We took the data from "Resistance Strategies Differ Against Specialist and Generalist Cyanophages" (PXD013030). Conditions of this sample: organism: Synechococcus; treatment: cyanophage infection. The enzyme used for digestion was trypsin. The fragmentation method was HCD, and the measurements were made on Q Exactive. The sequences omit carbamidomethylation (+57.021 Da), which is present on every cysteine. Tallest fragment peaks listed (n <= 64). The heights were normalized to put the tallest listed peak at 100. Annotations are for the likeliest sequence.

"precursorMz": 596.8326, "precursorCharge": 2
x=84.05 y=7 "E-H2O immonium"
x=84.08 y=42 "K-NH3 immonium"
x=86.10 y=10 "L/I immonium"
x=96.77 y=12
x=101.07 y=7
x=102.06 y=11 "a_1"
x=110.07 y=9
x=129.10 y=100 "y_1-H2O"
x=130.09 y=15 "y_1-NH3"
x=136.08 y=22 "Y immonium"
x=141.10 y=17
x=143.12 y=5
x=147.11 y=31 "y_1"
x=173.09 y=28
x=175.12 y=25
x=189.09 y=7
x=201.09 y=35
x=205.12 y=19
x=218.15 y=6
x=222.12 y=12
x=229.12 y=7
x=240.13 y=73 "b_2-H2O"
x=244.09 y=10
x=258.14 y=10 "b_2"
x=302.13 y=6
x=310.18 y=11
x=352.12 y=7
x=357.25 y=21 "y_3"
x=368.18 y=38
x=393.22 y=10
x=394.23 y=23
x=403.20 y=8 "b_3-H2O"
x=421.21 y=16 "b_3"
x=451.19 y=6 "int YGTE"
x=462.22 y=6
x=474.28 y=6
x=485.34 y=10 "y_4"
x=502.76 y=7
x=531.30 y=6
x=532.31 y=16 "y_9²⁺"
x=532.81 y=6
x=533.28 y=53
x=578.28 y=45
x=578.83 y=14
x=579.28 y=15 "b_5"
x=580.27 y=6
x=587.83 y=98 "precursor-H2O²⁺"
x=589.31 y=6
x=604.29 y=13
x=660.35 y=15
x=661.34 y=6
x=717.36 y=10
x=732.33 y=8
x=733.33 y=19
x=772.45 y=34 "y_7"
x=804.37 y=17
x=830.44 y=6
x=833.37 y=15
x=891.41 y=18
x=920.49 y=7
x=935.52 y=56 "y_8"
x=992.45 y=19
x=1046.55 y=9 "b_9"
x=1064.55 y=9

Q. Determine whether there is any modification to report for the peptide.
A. No, none.

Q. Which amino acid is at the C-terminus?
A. Lysine, symbol K.

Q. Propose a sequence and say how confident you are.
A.
  EKYGTEKPLK (confidence 99%)
Apparently also in the isolation window: AETSAEAADEAK, charge 2, m/z 596.77; its peaks: b_2 201.09, y_2 218.15, b_3 302.13, y_4 462.22, y_6 604.29, y_7 733.33, y_8 804.37, y_9 891.41, y_10 992.45